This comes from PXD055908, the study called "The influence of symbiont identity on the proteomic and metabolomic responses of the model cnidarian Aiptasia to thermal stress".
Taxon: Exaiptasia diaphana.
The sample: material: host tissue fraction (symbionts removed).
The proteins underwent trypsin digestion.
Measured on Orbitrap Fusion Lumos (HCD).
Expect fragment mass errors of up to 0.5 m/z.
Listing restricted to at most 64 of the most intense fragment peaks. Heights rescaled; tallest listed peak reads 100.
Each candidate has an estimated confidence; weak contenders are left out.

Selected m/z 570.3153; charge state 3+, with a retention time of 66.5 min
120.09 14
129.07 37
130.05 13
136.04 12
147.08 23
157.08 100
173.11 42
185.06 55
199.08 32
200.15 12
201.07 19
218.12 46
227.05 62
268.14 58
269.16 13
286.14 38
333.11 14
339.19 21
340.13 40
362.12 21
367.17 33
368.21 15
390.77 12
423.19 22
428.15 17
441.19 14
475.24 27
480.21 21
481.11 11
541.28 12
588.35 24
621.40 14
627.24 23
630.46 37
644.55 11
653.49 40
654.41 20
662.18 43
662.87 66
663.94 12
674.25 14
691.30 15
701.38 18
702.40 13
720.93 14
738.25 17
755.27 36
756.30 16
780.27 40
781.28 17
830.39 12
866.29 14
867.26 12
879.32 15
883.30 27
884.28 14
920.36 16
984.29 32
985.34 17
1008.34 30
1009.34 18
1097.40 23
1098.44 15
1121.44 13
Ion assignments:
y1	147.08
y2	218.12
y4	362.12
y5	475.24
y6	588.35
y7	701.38
y8	830.39
b6	780.27
b6 2+	390.77
b7	879.32
b8	1008.34
b9	1121.44
b11 2+	674.25
y1-H2O	129.07
y2-NH3	201.07
imm(Y)	136.04
b6 isotope	781.28
b8 isotope	1009.34
Putative IDs:
* YYRPAEVELLLGSAK, probability 99%
Modified residues: none; Chemical formula: C79H125N19O23; Calculated mass: 1707.9196 Da; Error: +2.6 ppm; Matched intensity: 25%; Backbone bonds with an ion: 8 of 14; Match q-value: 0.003; Taxon: Exaiptasia diaphana; Observed mass: 1707.924 Da; Order not fixed by the main ion series: Y1-E6, G12-S13